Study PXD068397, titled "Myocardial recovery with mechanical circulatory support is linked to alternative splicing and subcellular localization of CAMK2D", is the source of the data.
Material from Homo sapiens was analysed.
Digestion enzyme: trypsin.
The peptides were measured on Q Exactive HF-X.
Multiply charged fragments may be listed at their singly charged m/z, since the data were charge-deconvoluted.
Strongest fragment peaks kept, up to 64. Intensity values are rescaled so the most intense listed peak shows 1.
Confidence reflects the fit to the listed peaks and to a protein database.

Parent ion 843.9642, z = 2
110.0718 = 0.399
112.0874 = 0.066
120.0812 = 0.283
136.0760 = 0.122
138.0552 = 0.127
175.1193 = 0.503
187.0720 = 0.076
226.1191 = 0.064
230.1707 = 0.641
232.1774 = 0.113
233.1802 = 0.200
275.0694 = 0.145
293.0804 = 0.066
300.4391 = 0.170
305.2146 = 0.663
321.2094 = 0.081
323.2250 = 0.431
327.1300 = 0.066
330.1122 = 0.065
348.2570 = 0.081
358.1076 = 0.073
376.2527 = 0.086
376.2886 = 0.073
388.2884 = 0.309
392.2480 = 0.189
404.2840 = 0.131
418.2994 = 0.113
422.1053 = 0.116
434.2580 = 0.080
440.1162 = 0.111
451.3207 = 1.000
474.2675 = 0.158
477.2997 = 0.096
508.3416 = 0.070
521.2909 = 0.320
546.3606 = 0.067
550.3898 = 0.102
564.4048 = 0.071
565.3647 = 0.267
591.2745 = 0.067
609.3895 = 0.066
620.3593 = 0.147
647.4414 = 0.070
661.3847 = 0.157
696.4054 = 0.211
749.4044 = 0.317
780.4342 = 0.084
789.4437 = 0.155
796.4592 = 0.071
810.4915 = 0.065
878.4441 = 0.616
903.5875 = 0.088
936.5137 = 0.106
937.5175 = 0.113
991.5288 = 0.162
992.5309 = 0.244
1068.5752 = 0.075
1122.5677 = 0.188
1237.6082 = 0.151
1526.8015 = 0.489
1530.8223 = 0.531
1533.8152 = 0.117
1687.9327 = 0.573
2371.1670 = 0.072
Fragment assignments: 305.2146: whole tag, 392.2480: b1, 451.3207: y1, 521.2909: b2, 565.3647: y2, 620.3593: b3, 696.4054: y3, 749.4044: b4, 878.4441: b5, 991.5288: b6, 1122.5677: b7
ID: [TMTpro]-SEVEELMNK[TMTpro] 99%
Modified residues: a TMTpro tag on the N-terminus and a TMTpro tag on K9 | Formula: C60[13C]14H125N13[15N]4O24S | Mass error: -1.0 ppm | Protein match: Rho GTPase-activating protein 10 (ARHGAP10, A1A4S6) | Position in protein: 244-252 | Taxon: Homo sapiens | Precursor neutral mass: 1685.914 Da